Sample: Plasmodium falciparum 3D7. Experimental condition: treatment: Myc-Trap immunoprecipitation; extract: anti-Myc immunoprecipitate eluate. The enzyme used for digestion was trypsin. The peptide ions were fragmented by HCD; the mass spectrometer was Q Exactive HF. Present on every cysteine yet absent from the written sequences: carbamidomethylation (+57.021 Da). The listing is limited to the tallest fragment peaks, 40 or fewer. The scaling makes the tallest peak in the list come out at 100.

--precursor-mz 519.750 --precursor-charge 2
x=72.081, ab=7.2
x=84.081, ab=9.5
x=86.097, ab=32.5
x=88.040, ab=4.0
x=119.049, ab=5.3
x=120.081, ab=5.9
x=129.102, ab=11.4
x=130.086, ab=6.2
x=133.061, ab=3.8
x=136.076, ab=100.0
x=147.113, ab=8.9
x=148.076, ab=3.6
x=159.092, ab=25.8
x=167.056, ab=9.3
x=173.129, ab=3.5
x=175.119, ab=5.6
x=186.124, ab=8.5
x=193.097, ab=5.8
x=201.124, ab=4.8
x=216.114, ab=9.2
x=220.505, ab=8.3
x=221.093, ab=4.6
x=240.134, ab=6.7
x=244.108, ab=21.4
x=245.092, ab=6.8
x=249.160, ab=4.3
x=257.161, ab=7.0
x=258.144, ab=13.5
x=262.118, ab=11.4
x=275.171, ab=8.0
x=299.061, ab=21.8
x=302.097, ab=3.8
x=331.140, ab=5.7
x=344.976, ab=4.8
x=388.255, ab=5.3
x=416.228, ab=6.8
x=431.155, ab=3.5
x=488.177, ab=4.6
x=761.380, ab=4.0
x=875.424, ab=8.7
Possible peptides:
1. YGDEWIQK: firm
Mods: none
Molecular formula: C48H67N11O15
Theoretical neutral mass: 1037.4818 Da
Share of listed intensity explained: 61%
Bonds covered: 5 of 7
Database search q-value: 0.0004
Protein: acetate--CoA ligase (PF3D7_0627800, C6KTB4)
Peak labels:
84.081	immonium K-NH3
86.097	immonium L/I
88.040	immonium D
129.102	y1-H2O
130.086	y1-NH3
136.076	immonium Y
147.113	y1
159.092	immonium W
193.097	a2
221.093	b2
257.161	y2-H2O
258.144	y2-NH3
275.171	y2
302.097	int. GDE
388.255	y3
431.155	int. DEW
488.177	int. GDEW
875.424	y7